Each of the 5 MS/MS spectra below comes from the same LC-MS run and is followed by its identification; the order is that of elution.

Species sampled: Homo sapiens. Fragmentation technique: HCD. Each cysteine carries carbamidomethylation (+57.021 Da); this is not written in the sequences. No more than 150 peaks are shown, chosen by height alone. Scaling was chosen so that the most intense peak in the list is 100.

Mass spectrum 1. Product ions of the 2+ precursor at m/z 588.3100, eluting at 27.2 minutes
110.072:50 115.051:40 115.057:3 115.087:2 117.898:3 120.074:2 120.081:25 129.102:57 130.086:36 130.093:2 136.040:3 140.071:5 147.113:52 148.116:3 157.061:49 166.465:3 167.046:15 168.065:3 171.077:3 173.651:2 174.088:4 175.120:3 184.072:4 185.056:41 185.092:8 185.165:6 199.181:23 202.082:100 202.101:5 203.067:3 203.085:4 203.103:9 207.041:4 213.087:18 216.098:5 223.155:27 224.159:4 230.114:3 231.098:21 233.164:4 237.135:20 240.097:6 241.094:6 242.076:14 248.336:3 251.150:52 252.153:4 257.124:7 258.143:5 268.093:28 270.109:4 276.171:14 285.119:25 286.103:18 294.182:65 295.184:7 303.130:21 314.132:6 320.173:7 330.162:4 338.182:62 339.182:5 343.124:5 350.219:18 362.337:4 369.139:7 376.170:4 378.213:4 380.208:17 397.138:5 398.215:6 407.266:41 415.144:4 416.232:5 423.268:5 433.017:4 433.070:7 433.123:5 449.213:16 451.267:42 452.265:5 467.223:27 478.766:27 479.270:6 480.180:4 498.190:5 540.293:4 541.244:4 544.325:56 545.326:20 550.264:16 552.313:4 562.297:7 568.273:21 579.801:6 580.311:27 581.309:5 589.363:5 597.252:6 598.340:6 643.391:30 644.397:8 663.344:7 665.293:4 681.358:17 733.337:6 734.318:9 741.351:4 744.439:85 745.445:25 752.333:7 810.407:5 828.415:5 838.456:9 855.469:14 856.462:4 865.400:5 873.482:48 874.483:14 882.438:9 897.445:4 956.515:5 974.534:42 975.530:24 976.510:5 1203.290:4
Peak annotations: b2 202.082, y6 744.439, y2 294.182, internal-TVH 338.182, y1-18 129.102, y4 544.325, y1 147.113, internal-HI 251.150, imm(H) 110.072, y7 873.482, y8 974.534, internal-TVHI 451.267, y3 407.266, b2-17 185.056, y1-17 130.086, y5 643.391, internal-ETVH 467.223, internal-HI-28 223.155, y8-18^2 478.766, b3-18 285.119, y6+i 745.445, imm(F) 120.081, y8+i 975.530, internal-TE 231.098, b3 303.130, internal-VH 237.135, y4+i 545.326, b3-17 286.103, internal-VHI 350.219, internal-TE-18 213.087, y7-18 855.469, y7+i 874.483, y2-18 276.171, internal-TE-28 203.103, b8 882.438, y5+i 644.397, internal-TVH-18 320.173, y2+i 295.184, parent-17^2 579.801, y8-18^2+i 479.270, b8-17 865.400, y8-18 956.515, internal-NT 216.098, a2 174.088, b2+i 203.085, b7-18^2 376.170, internal-HI+i 252.153, b4-17 415.144, internal-HI-28+i 224.159, b2-18 184.072, y1+i 148.116
Peptide matches:
1) SNTETVHIFK | 99%
Molecular formula: C52H82N14O17; Monoisotopic mass: 1174.5982 Da; Error: +6.1 ppm; Matched intensity: 69%; Stretches of unproven order: S1-N2

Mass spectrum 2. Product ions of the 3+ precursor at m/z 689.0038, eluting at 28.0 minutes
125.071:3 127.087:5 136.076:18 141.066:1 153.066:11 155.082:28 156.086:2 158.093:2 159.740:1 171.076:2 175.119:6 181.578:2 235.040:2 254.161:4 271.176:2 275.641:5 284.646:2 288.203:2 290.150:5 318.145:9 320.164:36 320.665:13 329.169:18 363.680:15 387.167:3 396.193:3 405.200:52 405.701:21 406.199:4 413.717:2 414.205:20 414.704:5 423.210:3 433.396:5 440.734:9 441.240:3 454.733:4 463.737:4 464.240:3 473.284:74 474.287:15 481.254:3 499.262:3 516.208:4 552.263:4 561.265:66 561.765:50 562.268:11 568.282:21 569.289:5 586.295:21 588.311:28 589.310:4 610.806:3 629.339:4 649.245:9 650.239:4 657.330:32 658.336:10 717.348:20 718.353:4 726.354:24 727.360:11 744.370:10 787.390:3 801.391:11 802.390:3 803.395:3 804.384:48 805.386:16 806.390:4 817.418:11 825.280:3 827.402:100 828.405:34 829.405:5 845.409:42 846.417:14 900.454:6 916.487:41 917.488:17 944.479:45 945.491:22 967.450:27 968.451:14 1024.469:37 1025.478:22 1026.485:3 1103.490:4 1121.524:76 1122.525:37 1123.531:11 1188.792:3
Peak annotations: y11 1121.524, y5 473.284, y11^2 561.265, y11^2+i 561.765, y8 804.384, b10 944.479, b9 845.409, a10 916.487, y11+i 1122.525, y10 1024.469, b7-18^2 320.164, b7 657.330, internal-PG 155.082, y6 588.311, y9 967.450, b8-18 726.354, y10+i 1025.478, b10+i 945.491, b6 586.295, b6-18 568.282, b9-18^2 414.205, y7 717.348, imm(Y) 136.076, b7^2 329.169, a10+i 917.488, y8+i 805.386, y5+i 474.287, b8-18^2 363.680, b9+i 846.417, y9+i 968.451, b7-18^2+i 320.665, y11^2+2i 562.268, y11+2i 1123.531, a9 817.418, b8-18+i 727.360, b7+i 658.336, b8 744.370, internal-PGY 318.145, internal-PGYSED 649.245, y1 175.119, internal-PG-28 127.087, b6-18+i 569.289, b9-18^2+i 414.704, y6+i 589.310, a7 629.339, b10-18^2 463.737, y11-18^2 552.263, y8+2i 806.390, y7+i 718.353, b2 254.161, b5 499.262, b10-18^2+i 464.240, b5-18 481.254, y10+2i 1026.485, b9^2 423.210, b6-18^2 284.646, y2 288.203, y2-17 271.176, y1-17 158.093, internal-PG+i 156.086
Peptide matches:
1) RPSASSASTVPGYSEDGGALR | 98%
Molecular formula: C85H137N27O33; Monoisotopic mass: 2063.9872 Da; Error: +1.1 ppm; Matched intensity: 77%; Protein match: WD repeat domain phosphoinositide-interacting protein 1 (WIPI1, Q5MNZ9); Organism: Homo sapiens; Stretches of unproven order: R1-P2, S3-S5, G17-A19

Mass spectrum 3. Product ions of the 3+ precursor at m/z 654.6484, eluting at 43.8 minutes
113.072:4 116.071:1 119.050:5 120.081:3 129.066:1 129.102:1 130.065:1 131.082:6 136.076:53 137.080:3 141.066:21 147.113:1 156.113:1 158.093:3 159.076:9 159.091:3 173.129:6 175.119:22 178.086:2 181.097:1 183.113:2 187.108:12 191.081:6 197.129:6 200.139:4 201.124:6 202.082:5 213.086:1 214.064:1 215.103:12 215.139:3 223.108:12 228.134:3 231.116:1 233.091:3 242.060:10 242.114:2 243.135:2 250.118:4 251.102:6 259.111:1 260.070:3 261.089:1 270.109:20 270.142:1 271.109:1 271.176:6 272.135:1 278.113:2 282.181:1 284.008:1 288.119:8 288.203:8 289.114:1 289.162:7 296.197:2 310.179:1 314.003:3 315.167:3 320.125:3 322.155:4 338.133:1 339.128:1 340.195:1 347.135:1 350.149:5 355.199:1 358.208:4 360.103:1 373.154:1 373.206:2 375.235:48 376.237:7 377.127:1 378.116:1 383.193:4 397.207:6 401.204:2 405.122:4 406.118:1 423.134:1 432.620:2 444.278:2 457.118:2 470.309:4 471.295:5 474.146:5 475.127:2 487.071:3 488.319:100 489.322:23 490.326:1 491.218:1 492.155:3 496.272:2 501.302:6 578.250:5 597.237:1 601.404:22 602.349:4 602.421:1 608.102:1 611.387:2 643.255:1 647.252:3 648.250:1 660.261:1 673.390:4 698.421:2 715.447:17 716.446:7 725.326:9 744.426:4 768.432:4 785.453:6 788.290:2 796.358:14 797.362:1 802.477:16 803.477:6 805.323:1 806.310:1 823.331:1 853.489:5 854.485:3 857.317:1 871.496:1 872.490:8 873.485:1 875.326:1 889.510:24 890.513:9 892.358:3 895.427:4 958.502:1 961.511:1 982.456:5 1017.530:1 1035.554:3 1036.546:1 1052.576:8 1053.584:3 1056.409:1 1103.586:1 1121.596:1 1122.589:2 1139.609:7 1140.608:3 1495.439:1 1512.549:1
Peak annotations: y4 488.319, imm(Y) 136.076, y3 375.235, y8 889.510, y4+i 489.322, y1 175.119, y5 601.404, y6 715.447, y7 802.477, internal-YS-28 223.108, y8+i 890.513, y9 1052.576, y8-17 872.490, y2 288.203, y3+i 376.237, y6+i 716.446, y10 1139.609, y2-17 271.176, y7-17 785.453, y7+i 803.477, internal-LS 201.124, internal-LS-28 173.129, internal-YS 251.102, internal-SN 202.082, y4-17 471.295, internal-NY-28 250.118, y4-18 470.309, internal-NI-28 200.139, y3-17 358.208, y1-17 158.093, y10+i 1140.608, y9+i 1053.584, imm(Y)+i 137.080, internal-NI 228.134, b7-18 892.358, internal-SYS-18 320.125, internal-EI-28 215.139, y9-17 1035.554, internal-SNI 315.167, internal-YS-18 233.091, internal-EI 243.135, internal-LS-18 183.113, y10-17 1122.589, internal-NY 278.113, y6-17 698.421, internal-SSN 289.114, b6-18 805.323, b6-17 806.310, b6 823.331, a1 116.071, y10-18 1121.596, y4+2i 490.326, y8-18 871.496, b5 660.261, internal-SYS 338.133
Peptide matches:
1) [Acetyl]-TEICNYSYSSNILSIR | 99%
Molecular formula: C84H132N22O30S; Monoisotopic mass: 1960.9200 Da; Error: +1.7 ppm; Matched intensity: 62%; Protein match: WD repeat domain phosphoinositide-interacting protein 1 (WIPI1, Q5MNZ9); Organism: Homo sapiens; Stretches of unproven order: T1-N5

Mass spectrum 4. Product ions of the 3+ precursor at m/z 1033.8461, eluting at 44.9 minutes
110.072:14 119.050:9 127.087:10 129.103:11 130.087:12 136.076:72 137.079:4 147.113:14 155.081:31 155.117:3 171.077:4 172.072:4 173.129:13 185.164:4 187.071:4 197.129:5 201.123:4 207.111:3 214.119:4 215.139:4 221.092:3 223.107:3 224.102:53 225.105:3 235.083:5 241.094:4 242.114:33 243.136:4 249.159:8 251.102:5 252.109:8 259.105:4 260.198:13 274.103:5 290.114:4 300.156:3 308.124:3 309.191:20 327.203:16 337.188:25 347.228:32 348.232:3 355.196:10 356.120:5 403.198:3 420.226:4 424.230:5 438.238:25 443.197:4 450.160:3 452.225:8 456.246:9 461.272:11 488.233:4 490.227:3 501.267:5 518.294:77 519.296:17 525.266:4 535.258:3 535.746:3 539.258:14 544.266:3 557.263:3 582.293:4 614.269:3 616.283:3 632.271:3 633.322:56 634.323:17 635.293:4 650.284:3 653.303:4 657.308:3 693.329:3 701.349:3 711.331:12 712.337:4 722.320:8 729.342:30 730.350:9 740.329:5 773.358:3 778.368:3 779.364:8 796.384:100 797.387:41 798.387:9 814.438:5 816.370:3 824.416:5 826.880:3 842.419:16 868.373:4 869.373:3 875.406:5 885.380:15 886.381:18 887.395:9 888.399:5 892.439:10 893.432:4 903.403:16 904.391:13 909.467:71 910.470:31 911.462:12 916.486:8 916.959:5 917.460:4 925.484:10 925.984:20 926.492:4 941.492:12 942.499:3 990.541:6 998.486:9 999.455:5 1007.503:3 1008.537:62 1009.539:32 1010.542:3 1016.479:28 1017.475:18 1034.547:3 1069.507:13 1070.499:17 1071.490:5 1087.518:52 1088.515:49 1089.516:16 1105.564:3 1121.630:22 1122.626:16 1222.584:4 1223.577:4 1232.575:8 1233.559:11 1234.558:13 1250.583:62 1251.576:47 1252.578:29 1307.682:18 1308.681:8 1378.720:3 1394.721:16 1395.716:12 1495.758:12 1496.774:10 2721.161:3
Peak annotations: y7 796.384, y5 518.294, imm(Y) 136.076, y8 909.467, y9 1008.537, b11 1250.583, y6 633.322, internal-PGS-18 224.102, b10 1087.518, b10+i 1088.515, b11+i 1251.576, y7+i 797.387, internal-PGS 242.114, y9+i 1009.539, y3 347.228, internal-PG 155.081, y8+i 910.470, b11+2i 1252.578, b9 1016.479, y10 1121.630, y18^2+i 925.984, b9+i 1017.475, y12 1307.682, b8-17 886.381, y6+i 634.323, b10-17 1070.499, y5+i 519.296, b10+2i 1089.516, y13 1394.721, b8 903.403, y10+i 1122.626, b8-18 885.380, b5 539.258, y1 147.113, imm(H) 110.072, a2 173.129, b11-17+i 1234.558, y2 260.198, b10-18 1069.507, y1-17 130.087, y13+i 1395.716, y14 1495.758, y4 461.272, b11-17 1233.559, y1-18 129.103, internal-PGSL 355.196, y14+i 1496.774, internal-PG-28 127.087, y18^2 925.484, y8-17 892.439, internal-PGSLT 456.246, y7+2i 798.387, b11-18 1232.575, y12+i 1308.681, b4 452.225, internal-NH 252.109, b7-18 722.320, y18-18^2 916.486, y7-17 779.364, internal-SGE 274.103, a8 875.406, a4 424.230, y5-17 501.267, y18-17^2 916.959, internal-SY 251.102, internal-LT-18 197.129, b9-17 999.455, b7 740.329, internal-GNS 259.105, b6-18 635.293, a7 712.337, b8-18^2 443.197, a11+i 1223.577, internal-GN 172.072, a11 1222.584, internal-EI 243.136, internal-LT 215.139, b6 653.303, b2 201.123, y18^2+2i 926.492, imm(Y)+i 137.079, internal-GE 187.071, internal-GNS-18 241.094, y18-17^2+i 917.460, internal-GEI 300.156, y9+2i 1010.542, b10-17^2 535.746, b10-18^2 535.258, b10^2 544.266, internal-PGS-18+i 225.105, y3+i 348.232, y7-18 778.368, internal-YDGN 450.160, internal-SY-28 223.107
Peptide matches:
1) SINHSNSYLAYPGSLTSGEIVLYDGNSLK | 99%
Molecular formula: C137H211N35O47; Monoisotopic mass: 3098.5197 Da; Error: -1.0 ppm; Matched intensity: 81%; Protein match: WD repeat domain phosphoinositide-interacting protein 1 (WIPI1, Q5MNZ9); Organism: Homo sapiens; Stretches of unproven order: S1-I2, N3-H4, P12-L15, G18-E19

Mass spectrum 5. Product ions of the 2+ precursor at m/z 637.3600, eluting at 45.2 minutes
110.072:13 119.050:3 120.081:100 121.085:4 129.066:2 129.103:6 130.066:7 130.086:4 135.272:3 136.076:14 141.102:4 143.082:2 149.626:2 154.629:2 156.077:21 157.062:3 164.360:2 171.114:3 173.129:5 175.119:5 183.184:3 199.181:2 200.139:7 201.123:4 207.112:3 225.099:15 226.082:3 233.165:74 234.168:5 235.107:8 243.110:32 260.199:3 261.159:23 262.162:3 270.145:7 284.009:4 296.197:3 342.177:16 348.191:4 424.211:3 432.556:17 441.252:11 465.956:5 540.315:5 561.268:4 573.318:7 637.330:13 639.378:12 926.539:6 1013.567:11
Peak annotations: imm(F) 120.081, a2 233.165, y2 243.110, b2 261.159, y1 156.077, y3 342.177, y2-18 225.099, imm(H) 110.072, y6 639.378, y10 1013.567, y4 441.252, internal-FS 235.107, y9 926.539, internal-SL-28 173.129, a2+i 234.168, y5 540.315, b3 348.191, imm(F)+i 121.085, internal-SL 201.123, internal-FS-28 207.112, b2+i 262.162
Peptide matches:
1) LFSSSLVVVVSH | 99%
Molecular formula: C59H96N14O17; Monoisotopic mass: 1272.7078 Da; Error: -1.8 ppm; Matched intensity: 72%; Protein match: WD repeat domain phosphoinositide-interacting protein 1 (WIPI1, Q5MNZ9); Organism: Homo sapiens; Stretches of unproven order: L1-F2, S4-L6